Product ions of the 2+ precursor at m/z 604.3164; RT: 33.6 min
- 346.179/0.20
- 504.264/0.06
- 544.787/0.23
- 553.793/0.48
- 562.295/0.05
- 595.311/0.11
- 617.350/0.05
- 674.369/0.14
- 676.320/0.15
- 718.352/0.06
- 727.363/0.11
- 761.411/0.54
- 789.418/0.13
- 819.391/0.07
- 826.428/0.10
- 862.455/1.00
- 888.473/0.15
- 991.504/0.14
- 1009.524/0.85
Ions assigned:
504.264 → y4
617.350 → y5 +L
674.369 → y6 +G
761.411 → y7 +S
862.455 → y8 +T
1009.524 → y9 +F
553.793 → y10²⁺ +P
346.179 → b3 +TPF
819.391 → b8
991.504 → y9-H2O
544.787 → y10-H2O²⁺
595.311 → parent-H2O²⁺
Shortlist: {"TPFTSGLDLEK": 0.99}
Formula: C54H86N12O19 | Precursor mass error: +4.2 ppm | Matched intensity: 84% | Backbone bonds with an ion: 8 of 10 | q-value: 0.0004 | Residues whose order the peaks leave open: L9-K11

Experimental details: The sample is from Arabidopsis thaliana. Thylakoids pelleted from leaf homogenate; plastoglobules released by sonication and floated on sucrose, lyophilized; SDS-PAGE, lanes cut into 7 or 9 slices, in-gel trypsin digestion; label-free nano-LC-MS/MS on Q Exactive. The peptides come from proteins digested with trypsin. These spectra were measured on Q Exactive.